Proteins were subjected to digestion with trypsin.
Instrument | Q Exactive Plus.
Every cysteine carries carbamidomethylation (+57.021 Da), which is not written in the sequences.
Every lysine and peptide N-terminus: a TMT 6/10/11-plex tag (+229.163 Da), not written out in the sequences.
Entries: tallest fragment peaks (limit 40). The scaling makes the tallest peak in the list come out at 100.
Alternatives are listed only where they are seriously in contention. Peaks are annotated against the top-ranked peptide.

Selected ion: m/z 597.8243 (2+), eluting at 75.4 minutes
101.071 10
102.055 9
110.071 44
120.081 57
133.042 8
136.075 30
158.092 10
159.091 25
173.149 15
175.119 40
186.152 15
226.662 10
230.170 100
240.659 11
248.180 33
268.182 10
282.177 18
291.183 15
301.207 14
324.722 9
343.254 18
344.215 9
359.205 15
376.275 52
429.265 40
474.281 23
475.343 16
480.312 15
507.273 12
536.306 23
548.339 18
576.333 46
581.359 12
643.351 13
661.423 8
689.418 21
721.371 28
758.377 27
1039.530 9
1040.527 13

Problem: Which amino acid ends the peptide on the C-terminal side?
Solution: Arginine, symbol R.

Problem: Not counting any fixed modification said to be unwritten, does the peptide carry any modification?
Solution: No modifications to list.

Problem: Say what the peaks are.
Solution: 230.17 (whole tag), 175.12 (y1), 136.08 (imm(Y)), 721.37 (b4), 159.09 (imm(W)), 474.28 (y3), 507.27 (b2), 158.09 (y1-NH3), 344.22 (b1)

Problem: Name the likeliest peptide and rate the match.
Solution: NYVDWIR
Match confidence: 0.95

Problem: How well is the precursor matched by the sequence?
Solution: Calculated m/z: 597.8271; error: -4.6 ppm.